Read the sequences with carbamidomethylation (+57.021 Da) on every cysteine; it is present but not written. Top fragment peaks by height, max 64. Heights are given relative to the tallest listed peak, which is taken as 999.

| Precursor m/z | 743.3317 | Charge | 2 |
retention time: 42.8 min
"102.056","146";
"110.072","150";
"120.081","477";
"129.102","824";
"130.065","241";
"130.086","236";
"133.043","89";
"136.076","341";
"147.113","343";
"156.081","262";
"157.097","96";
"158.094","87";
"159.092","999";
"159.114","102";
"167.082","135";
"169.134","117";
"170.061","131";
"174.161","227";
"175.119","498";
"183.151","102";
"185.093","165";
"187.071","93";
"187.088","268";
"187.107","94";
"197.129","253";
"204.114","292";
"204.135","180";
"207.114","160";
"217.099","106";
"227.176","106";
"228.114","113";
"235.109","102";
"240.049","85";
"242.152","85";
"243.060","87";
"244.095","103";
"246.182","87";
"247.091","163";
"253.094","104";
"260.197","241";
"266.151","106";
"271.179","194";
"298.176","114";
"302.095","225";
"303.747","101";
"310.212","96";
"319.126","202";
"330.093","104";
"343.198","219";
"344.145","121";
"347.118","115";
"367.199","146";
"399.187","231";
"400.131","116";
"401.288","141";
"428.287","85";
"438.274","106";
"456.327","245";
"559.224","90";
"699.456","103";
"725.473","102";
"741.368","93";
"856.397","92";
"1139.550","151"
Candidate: WCPSVDCTYAVK (90%)
Molecular formula: C65H96N16O20S2 | Calculated mass: 1484.6428 Da | Precursor mass error: +4.1 ppm | Cleavages seen: 5 of 11 | Species: Drosophila melanogaster | Observed mass: 1484.649 Da | Stretches of unproven order: W1-C2, P3-V5, C7-A10
Fragment annotation:
  147.113 y1
  246.182 y2
  741.368 y6
  856.397 y7
  1139.550 y10
  347.118 b2
  129.102 y1-H2O
  130.086 y1-NH3
  319.126 a2
  399.187 internal PSVD
  559.224 internal PSVDC
  133.043 imm(C(cam))
  136.076 imm(Y)
  159.092 imm(W)

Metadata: The sample was obtained from Drosophila melanogaster. Peptides were generated by digestion with trypsin. The measurements used Q Exactive as the mass spectrometer and HCD for fragmentation.